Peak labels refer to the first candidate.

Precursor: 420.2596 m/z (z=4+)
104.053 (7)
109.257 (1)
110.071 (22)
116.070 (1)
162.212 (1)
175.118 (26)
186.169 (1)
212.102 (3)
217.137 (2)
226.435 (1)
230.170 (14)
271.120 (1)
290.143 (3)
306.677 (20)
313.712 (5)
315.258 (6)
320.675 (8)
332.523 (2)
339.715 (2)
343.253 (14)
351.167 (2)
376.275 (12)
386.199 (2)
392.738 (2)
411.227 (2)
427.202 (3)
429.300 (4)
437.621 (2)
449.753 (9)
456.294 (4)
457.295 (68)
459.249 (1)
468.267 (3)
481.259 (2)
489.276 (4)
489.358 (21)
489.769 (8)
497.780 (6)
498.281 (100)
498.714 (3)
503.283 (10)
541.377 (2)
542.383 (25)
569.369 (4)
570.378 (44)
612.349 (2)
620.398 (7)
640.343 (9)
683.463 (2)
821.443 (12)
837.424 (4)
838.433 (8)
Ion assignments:
m/z 175.118: y1
m/z 290.143: y2
m/z 427.202: y3
m/z 392.738: y4 2+
m/z 449.753: y5 2+
m/z 498.281: y6 2+
m/z 332.523: y6 3+
m/z 343.253: b1
m/z 457.295: b2
m/z 570.378: b3
m/z 683.463: b4
m/z 489.276: y6-H2O 2+
m/z 489.769: y6-NH3 2+
m/z 315.258: a1
m/z 429.300: a2
m/z 542.383: a3
m/z 212.102: internal PN
m/z 821.443: internal PNK[TMT6plex]HD
m/z 110.071: imm(H)
m/z 230.170: whole tag
Sequence: [TMT6plex]-INLIPNK[TMT6plex]HDR
Estimated confidence: very high
Not ruled out: none
Modified residues: a TMT 6/10/11-plex tag on the N-terminus and a TMT 6/10/11-plex tag on K7; Theoretical neutral mass: 1677.0092 Da; Mass error: +0.1 ppm

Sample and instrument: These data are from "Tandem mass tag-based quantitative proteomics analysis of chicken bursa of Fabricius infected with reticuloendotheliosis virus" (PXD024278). Organism of origin: Gallus gallus. Experimental condition: strain: specific-pathogen-free chicken; material: bursa of Fabricius; fraction: 5. The digesting enzyme was trypsin. Instrument: Q Exactive Plus, HCD.